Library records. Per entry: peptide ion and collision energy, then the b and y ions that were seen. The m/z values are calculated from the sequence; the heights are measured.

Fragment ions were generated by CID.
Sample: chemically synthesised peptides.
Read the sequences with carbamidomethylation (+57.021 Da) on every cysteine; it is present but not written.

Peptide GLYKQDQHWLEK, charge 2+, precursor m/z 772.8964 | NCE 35
<pre>
276.155[12.3] y2
334.176[10.8] b3
353.182[0.7] b6^2
389.239[33.0] y3
420.722[0.8] y6^2
462.271[8.3] b4
478.235[1.3] y7^2
485.741[6.5] b8^2
542.265[2.7] y8^2
575.319[73.4] y4
578.780[9.9] b9^2
590.330[23.9] b5
606.312[48.1] y9^2
635.322[23.8] b10^2
687.844[93.2] y10^2
699.844[100.0] b11^2
705.357[86.1] b6
712.378[40.7] y5
744.386[18.2] y11^2
833.415[18.3] b7
840.436[65.2] y6
955.463[67.3] y7
970.474[74.8] b8
1083.522[87.0] y8
1156.553[45.7] b9
1211.617[19.9] y9
1269.637[48.2] b10
1374.680[3.7] y10
1398.680[18.2] b11
</pre>

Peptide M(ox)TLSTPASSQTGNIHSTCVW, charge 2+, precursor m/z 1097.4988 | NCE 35
<pre>
362.174[9.0] b3
449.206[2.6] b4
464.196[3.8] y3
550.254[5.2] b5
565.244[1.4] y4
587.769[1.6] y10^2
647.307[3.3] b6
651.798[0.9] y11^2
695.314[0.9] y12^2
718.344[2.8] b7
738.830[0.9] y13^2
771.865[5.1] b15^2
774.349[1.2] y14^2
789.335[22.2] y6
805.376[4.2] b8
815.380[2.1] b16^2
822.875[16.8] y15^2
865.904[2.7] b17^2
873.399[10.0] y16^2
892.408[5.3] b9
902.419[7.0] y7
916.915[10.0] y17^2
945.920[11.4] b18^2
973.457[20.2] y18^2
995.454[38.7] b19^2
1016.462[8.1] y8
1020.467[6.2] b10
1023.981[5.7] y19^2
1073.483[20.4] y9
1121.514[3.8] b11
1174.531[18.9] y10
1178.536[3.6] b12
1292.579[5.1] b13
1302.590[3.8] y11
1389.622[16.0] y12
1405.663[8.7] b14
1476.654[24.3] y13
1542.722[6.3] b15
1547.691[7.5] y14
1629.754[3.8] b16
1644.744[100.0] y15
1730.801[6.9] b17
1745.791[14.4] y16
1832.823[15.3] y17
1890.832[0.3] b18
1945.907[1.5] y18
</pre>

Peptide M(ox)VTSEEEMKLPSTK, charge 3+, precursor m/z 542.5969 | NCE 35
<pre>
168.100[0.1] y3^2
216.626[0.9] y4^2
247.111[7.8] b2
248.160[1.4] y2
273.168[0.5] y5^2
335.193[0.8] y3
337.216[0.8] y6^2
348.159[2.1] b3
432.245[7.4] y4
435.191[1.0] b4
467.257[4.8] y8^2
531.779[13.4] y9^2
541.231[0.1] b9^2
545.329[0.8] y5
564.233[0.8] b5
596.300[5.8] y10^2
597.773[4.3] b10^2
639.816[17.5] y11^2
646.299[0.8] b11^2
673.424[3.6] y6
690.340[100.0] y12^2
693.276[5.3] b6
739.874[7.3] y13^2
740.339[5.2] b13^2
804.465[1.5] y7
822.319[2.1] b7
933.507[0.4] y8
953.359[0.3] b8
1062.550[0.2] y9
1081.454[0.1] b9
1194.538[0.1] b10
</pre>

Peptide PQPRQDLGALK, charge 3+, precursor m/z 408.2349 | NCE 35
<pre>
147.113[1.7] y1
166.121[0.1] y3^2
226.119[14.8] b2
240.140[0.3] b4^2
251.173[0.1] y5^2
260.197[0.8] y2
304.169[0.4] b5^2
308.687[0.1] y6^2
323.171[0.1] b3
331.234[0.2] y3
361.683[2.9] b6^2
388.255[1.2] y4
418.225[0.3] b7^2
446.735[0.6] b8^2
450.767[0.2] y8^2
479.272[0.1] b4
482.254[4.7] b9^2
499.293[100.0] y9^2
501.340[3.9] y5
538.796[2.2] b10^2
563.322[7.0] y10^2
607.331[0.1] b5
616.366[0.3] y6
722.358[0.2] b6
744.425[0.3] y7
835.442[0.1] b7
963.501[1.0] b9
997.579[0.1] y9
</pre>

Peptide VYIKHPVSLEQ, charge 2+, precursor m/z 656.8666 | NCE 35
<pre>
263.139[23.4] b2
276.119[9.3] y2
376.223[10.2] b3
389.203[4.7] y3
405.211[1.4] y7^2
419.253[1.2] b7^2
462.769[4.0] b8^2
476.235[21.4] y4
504.318[3.9] b4
519.311[7.5] b9^2
525.801[43.9] y9^2
575.304[15.7] y5
583.832[100.0] b10^2
607.332[19.3] y10^2
641.377[12.0] b5
672.356[41.0] y6
738.430[3.6] b6
809.415[29.7] y7
837.498[55.1] b7
924.530[10.5] b8
937.510[27.8] y8
1037.614[33.9] b9
1050.594[27.6] y9
1166.657[39.3] b10
1213.658[1.1] y10
</pre>

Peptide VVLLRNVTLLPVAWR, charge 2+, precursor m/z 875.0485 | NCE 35
<pre>
312.228[7.8] b3
361.198[6.6] y2
425.312[3.5] b4
432.235[7.2] y3
448.290[0.9] b8^2
478.290[0.5] y8^2
531.304[2.8] y4
581.413[20.8] b5
609.900[1.6] b11^2
628.357[66.3] y5
659.434[1.2] b12^2
662.896[6.0] y11^2
695.456[11.1] b6
719.438[11.9] y12^2
741.441[33.6] y6
775.980[7.4] y13^2
787.993[2.5] b14^2
794.525[9.2] b7
825.514[2.9] y14^2
854.525[43.5] y7
895.572[7.6] b8
955.572[68.3] y8
1008.656[29.6] b9
1054.641[30.4] y9
1121.740[100.0] b10
1168.684[73.8] y10
1218.793[1.7] b11
1317.862[25.4] b12
1324.785[1.4] y11
1388.899[30.3] b13
1437.869[0.5] y12
1550.953[0.3] y13
1574.978[25.8] b14
1650.021[0.1] y14
</pre>

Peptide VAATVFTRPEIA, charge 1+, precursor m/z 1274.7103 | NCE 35
<pre>
429.234[2.4] y4
442.266[1.6] b5
585.336[1.9] y5
589.334[1.1] b6
686.383[2.8] y6
690.382[0.9] b7
833.452[3.3] y7
846.483[38.6] b8
932.520[4.8] y8
943.536[2.6] b9
1033.568[3.0] y9
1072.579[100.0] b10
1104.605[3.6] y10
1175.642[1.0] y11
1185.663[27.3] b11
</pre>

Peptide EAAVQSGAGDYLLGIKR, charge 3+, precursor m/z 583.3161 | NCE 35
<pre>
175.119[0.2] y1
201.087[0.7] b2
237.163[0.3] y4^2
272.124[0.9] b3
293.705[0.1] y5^2
303.214[0.5] y2
350.247[0.2] y6^2
371.193[1.3] b4
416.298[0.2] y3
431.779[1.2] y7^2
473.319[2.3] y4
489.293[0.9] y8^2
499.251[0.7] b5
517.803[8.4] y9^2
553.322[4.5] y10^2
586.283[0.6] b6
586.404[0.6] y5
625.349[74.8] y12^2
643.305[0.5] b7
689.378[100.0] y13^2
699.488[1.3] y6
714.342[0.9] b8
738.912[6.8] y14^2
771.363[0.2] b9
774.431[9.4] y15^2
809.949[0.4] y16^2
862.551[0.8] y7
977.578[0.2] y8
1034.599[0.1] y9
1049.453[0.1] b11
1105.636[0.1] y10
1162.537[0.1] b12
1162.658[0.1] y11
</pre>

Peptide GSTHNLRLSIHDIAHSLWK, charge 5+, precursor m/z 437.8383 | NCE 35
<pre>
145.061[12.1] b2
147.113[9.0] y1
167.100[1.3] y2^2
192.087[2.1] b4^2
223.642[1.9] y3^2
224.127[1.4] y5^3
246.108[1.8] b3
249.109[2.7] b5^2
256.137[1.2] b7^3
267.158[37.0] y4^2
285.501[1.1] y7^3
305.651[0.5] b6^2
333.192[38.5] y2
335.687[19.2] y5^2
360.537[3.7] b10^3
369.530[19.4] y9^3
371.206[18.1] y6^2
383.167[5.8] b4
407.224[100.0] y10^3
444.565[22.3] b12^3
446.276[19.9] y3
473.930[7.7] y12^3
482.260[23.9] b13^3
483.759[39.2] b9^2
485.261[72.9] y8^2
497.210[11.1] b5
533.308[85.9] y4
540.301[84.3] b10^2
551.625[52.8] b15^3
553.791[17.8] y9^2
563.658[14.7] y14^3
580.636[30.5] b16^3
610.294[3.0] b6
610.333[3.0] y10^2
618.331[8.8] b17^3
653.849[3.8] y11^2
666.344[17.8] b12^2
670.367[10.5] y5
680.357[1.8] b18^3
681.041[1.1] y17^3
710.391[1.1] y12^2
722.886[5.2] b13^2
741.404[17.7] y6
758.405[28.6] b14^2
766.395[0.1] b7
788.441[0.3] y13^2
854.488[3.3] y7
870.450[1.4] b16^2
966.512[1.1] b9
969.515[0.9] y8
970.534[0.2] y16^2
1020.032[0.5] b18^2
1079.596[1.2] b10
1106.574[0.2] y9
1216.655[0.3] b11
</pre>

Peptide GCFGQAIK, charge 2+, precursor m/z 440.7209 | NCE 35
<pre>
147.113[9.5] y1
218.059[34.8] b2
230.150[0.1] y4^2
260.197[4.5] y2
331.234[6.0] y3
332.195[1.4] y6^2
365.128[12.2] b3
412.210[6.0] y7^2
422.149[1.4] b4
459.293[2.1] y4
516.314[36.0] y5
550.208[1.9] b5
621.245[3.3] b6
663.382[100.0] y6
734.329[23.2] b7
823.413[0.1] y7
</pre>

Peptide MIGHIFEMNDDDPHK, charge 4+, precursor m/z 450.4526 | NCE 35
<pre>
142.589[0.5] y2^2
147.113[7.5] y1
166.089[2.0] y4^3
191.116[34.7] y3^2
204.431[4.0] y5^3
220.110[1.6] b4^2
245.132[38.4] b2
248.629[46.0] y4^2
276.652[4.7] b5^2
284.172[5.8] y2
302.153[1.6] b3
306.143[64.7] y5^2
324.468[2.4] y8^3
350.186[9.4] b6^2
367.482[3.2] y9^3
381.224[38.8] y3
414.707[20.2] b7^2
416.505[11.4] y10^3
420.678[13.8] y7^2
454.199[1.6] y11^3
480.228[7.7] b8^2
486.198[26.5] y8^2
496.251[15.1] y4
499.886[63.6] y12^3
537.249[9.8] b9^2
550.719[100.0] y9^2
551.566[23.0] b14^3
552.296[17.6] b5
594.762[22.7] b10^2
611.278[22.2] y5
624.253[83.1] y10^2
652.276[18.2] b11^2
680.796[42.4] y11^2
699.365[7.4] b6
709.789[18.8] b12^2
726.305[17.8] y6
749.325[3.8] y12^2
758.316[1.1] b13^2
777.836[4.8] y13^2
826.845[1.4] b14^2
828.407[12.4] b7
840.348[9.8] y7
959.448[4.5] b8
971.389[2.6] y8
1073.491[0.2] b9
1100.431[0.3] y9
1188.518[0.1] b10
1247.500[0.2] y10
</pre>

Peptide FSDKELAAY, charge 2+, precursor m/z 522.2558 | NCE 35
<pre>
182.081[43.4] y1
235.108[5.7] b2
253.118[26.1] y2
324.155[5.5] y3
347.692[0.1] y6^2
350.135[1.0] b3
360.682[0.2] b6^2
396.200[3.2] b7^2
405.206[0.1] y7^2
431.719[21.4] b8^2
437.239[1.7] y4
448.722[0.2] y8^2
478.230[3.5] b4
566.282[1.3] y5
607.272[2.8] b5
694.377[2.5] y6
720.356[17.0] b6
791.393[52.9] b7
809.404[17.0] y7
862.430[100.0] b8
896.436[4.5] y8
</pre>